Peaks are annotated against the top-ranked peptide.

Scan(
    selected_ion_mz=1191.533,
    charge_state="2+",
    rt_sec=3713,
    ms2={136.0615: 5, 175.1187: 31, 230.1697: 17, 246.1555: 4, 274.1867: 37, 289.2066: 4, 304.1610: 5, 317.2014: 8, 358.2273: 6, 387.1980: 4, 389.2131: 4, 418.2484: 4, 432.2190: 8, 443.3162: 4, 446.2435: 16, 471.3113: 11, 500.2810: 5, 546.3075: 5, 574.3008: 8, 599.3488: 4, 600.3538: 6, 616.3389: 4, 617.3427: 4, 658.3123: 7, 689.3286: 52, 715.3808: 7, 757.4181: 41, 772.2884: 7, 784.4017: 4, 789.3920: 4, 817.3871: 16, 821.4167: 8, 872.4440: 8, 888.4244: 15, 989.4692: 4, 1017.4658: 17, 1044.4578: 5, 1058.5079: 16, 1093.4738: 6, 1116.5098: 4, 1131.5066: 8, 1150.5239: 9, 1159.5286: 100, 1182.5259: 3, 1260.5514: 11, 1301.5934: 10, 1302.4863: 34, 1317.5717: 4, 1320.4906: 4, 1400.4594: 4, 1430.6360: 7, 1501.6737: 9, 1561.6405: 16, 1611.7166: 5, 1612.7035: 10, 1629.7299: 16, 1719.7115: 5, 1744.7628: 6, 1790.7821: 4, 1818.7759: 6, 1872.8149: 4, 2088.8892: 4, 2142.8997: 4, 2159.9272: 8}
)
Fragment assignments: 175.12 -> y1, 304.16 -> y2, 821.42 -> y7, 317.20 -> b1, 446.24 -> b2, 574.30 -> b3, 689.33 -> b4, 817.39 -> b5, 888.42 -> b6, 1017.47 -> b7, 1131.51 -> b8, 1260.55 -> b9, 1317.57 -> b10, 1561.64 -> b12, 1719.71 -> b14, 1818.78 -> b15, 387.20 -> y3-CH4SO, 500.28 -> y4-CH4SO, 599.35 -> y5-CH4SO, 757.42 -> y7-CH4SO, 872.44 -> y8-CH4SO, 1058.51 -> y10-CH4SO, 1301.59 -> y12-CH4SO, 1430.64 -> y13-CH4SO, 1501.67 -> y14-CH4SO, 1629.73 -> y15-CH4SO, 1744.76 -> y16-CH4SO, 1872.81 -> y17-CH4SO, 289.21 -> a1, 418.25 -> a2, 546.31 -> a3, 789.39 -> a5, 989.47 -> a7, 1790.78 -> a15, 1159.53 -> precursor-CH4SO^2+, 1182.53 -> precursor-H2O^2+, 230.17 -> tag ion
Suggested sequence: [+229.1629]-SEQDQAENEGEDSAVLM[+15.9949]ER, 99%
Formula: C91[13C]4H153N26[15N]O42S; Explained intensity: 70%; Cleavages seen: 15 of 18; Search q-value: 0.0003; Precursor neutral mass: 2381.051 Da; Order not fixed by the main ion series: E11-D12, S13-A14, L16-M17

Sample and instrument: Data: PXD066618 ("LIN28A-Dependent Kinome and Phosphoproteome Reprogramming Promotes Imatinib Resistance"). This one is from Homo sapiens. SP3 cleanup, LysC/trypsin digestion, TMT-11plex labelling with pervanadate-treated pTyr booster channel; SH2-superbinder pTyr enrichment then Ti4+-IMAC pSer/pThr enrichment; high-pH reversed-phase fractionation; nanoLC C18 on a Q Exactive Plus in DDA mode. Recorded for this sample: material: cells; medium: IMDM with GlutaMAX and 10% fetal bovine serum; extract: pSer/pThr phosphopeptides (Ti4+-IMAC). Peptides were produced with trypsin as the protease. Run on Q Exactive Plus, fragmented with HCD.